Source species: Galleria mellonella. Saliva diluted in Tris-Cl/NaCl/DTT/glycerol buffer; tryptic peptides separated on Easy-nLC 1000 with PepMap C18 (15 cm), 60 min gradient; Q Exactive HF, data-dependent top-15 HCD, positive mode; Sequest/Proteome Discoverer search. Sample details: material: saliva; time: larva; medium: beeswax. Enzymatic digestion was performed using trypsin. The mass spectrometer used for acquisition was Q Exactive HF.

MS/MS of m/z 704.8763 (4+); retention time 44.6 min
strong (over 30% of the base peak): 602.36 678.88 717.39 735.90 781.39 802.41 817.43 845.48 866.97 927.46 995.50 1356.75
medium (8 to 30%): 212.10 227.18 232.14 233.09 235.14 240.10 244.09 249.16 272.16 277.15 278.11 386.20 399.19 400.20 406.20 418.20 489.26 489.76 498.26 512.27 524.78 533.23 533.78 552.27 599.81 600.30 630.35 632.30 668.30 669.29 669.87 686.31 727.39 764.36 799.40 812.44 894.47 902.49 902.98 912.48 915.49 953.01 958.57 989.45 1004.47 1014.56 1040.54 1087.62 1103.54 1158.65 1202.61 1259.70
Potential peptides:
#1 EQGKNELITAVYNPTAEIKN[Deamidated]SQVLR, probability 98%
Elemental formula: C122H202N34O42
Error: +1.6 ppm
Bonds covered: 15 of 24
Source protein: Apolipophorin isoform X1 (LOC113521068, A0A6J1X726)
Species: Galleria mellonella
Precursor neutral mass: 2815.476 Da
Stretches of unproven order: E1-E6, S21-R25
Peak annotations: NP internal 212.10 | LI internal 227.18 | b2-H2O 240.10 | NE internal 244.09 | TAV internal 272.16 | YN internal 278.11 | PTAE internal 399.19 | b7(2+) 400.20 | b9-H2O(2+) 498.26 | PTAEI internal 512.27 | b10-H2O(2+) 533.78 | y5 602.36 | y11(2+) 630.35 | b6-H2O 668.30 | y12-H2O(2+) 669.87 | y12(2+) 678.88 | b6 686.31 | y6 717.39 | y13-NH3(2+) 727.39 | y13(2+) 735.90 | b7-H2O 781.39 | b7 799.40 | y14(2+) 817.43 | y7 845.48 | y15(2+) 866.97 | b8-H2O 894.47 | y16(2+) 902.49 | y16(2+) M+1 902.98 | b8 912.48 | y17(2+) 953.01 | y8 958.57 | y9 1087.62 | y10 1158.65 | y11 1259.70 | y12 1356.75